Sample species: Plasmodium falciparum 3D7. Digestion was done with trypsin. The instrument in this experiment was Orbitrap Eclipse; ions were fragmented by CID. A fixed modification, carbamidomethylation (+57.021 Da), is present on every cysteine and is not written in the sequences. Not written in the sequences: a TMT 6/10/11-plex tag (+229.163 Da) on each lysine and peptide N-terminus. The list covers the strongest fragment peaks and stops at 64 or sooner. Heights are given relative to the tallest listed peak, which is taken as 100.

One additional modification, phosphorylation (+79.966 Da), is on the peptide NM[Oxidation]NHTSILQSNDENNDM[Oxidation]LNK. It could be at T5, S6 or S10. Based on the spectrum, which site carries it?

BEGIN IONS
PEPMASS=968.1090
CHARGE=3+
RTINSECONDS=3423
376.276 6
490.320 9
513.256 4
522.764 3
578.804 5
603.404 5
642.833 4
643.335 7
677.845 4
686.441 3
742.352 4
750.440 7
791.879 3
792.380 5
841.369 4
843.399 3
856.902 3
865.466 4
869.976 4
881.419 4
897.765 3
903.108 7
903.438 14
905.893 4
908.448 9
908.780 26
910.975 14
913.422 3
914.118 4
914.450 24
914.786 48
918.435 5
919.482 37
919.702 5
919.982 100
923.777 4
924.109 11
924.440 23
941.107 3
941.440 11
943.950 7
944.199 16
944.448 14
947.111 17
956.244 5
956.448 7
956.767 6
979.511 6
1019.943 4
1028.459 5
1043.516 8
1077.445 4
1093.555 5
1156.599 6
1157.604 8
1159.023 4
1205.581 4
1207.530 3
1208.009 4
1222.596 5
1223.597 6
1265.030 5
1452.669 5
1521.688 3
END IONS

The modification is located at S10, i.e. NM[Oxidation]NHTSILQS[Phospho]NDENNDM[Oxidation]LNK. b8++ at 578.804, b7 at 1043.516 and b8 at 1156.599 can be matched with the modification on S10, but not with it on S6. Agreement with b8++ at 578.804, b7 at 1043.516 and b8 at 1156.599 is found for S10 but not for T5.

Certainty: 0.99
Marked peaks: y1 (376.276); y2 (490.320); b7-H2O++ (513.256); b8++ (578.804); y3 (603.404); b9++ (642.833); y4-CH4SO (686.441); b4 (742.352); y4 (750.440); b12-H3PO4++ (791.879); b12-H3PO4++ isotope (792.380); b5 (843.399); y5 (865.466); y13-H3PO4++ (881.419); b14-H3PO4++ (913.422); y6 (979.511); b7 (1043.516); y7 (1093.555); b8 (1156.599); b8 isotope (1157.604); y8 (1222.596); y8 isotope (1223.597)